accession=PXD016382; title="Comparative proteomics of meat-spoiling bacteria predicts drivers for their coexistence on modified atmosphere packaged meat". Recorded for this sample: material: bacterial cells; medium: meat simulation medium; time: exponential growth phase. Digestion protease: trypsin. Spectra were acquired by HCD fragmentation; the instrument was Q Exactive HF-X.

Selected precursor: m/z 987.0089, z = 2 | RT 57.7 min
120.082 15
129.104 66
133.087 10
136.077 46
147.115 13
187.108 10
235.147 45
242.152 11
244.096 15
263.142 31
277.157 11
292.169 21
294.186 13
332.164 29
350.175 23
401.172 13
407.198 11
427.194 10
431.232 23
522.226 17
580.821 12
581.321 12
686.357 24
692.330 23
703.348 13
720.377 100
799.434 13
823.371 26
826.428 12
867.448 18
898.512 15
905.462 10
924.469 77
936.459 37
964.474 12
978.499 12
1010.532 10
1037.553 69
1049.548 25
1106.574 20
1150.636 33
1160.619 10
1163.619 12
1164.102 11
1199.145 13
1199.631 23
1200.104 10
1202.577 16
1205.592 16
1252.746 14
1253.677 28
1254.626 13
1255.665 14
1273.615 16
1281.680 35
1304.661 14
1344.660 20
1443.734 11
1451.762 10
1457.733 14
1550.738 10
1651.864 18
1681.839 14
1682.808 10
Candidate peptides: {"YKDDGLMILGFPSNQFK": "almost certain, 99%"}
Modified residues: none; Intensity explained: 56%; Cleavages seen: 11 of 16; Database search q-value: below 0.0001
Ion assignments: 147.115 (y1), 294.186 (y2), 720.377 (y6), 867.448 (y7), 924.469 (y8), 1037.553 (y9), 1150.636 (y10), 1281.680 (y11), 1681.839 (y15), 292.169 (b2), 407.198 (b3), 522.226 (b4), 692.330 (b6), 823.371 (b7), 936.459 (b8), 1049.548 (b9), 1106.574 (b10), 129.104 (y1-H2O), 277.157 (y2-NH3), 703.348 (y6-NH3), 978.499 (precursor-NH3 2+), 332.164 (FPS internal), 401.172 (DDGL internal), 120.082 (immonium F), 136.077 (immonium Y)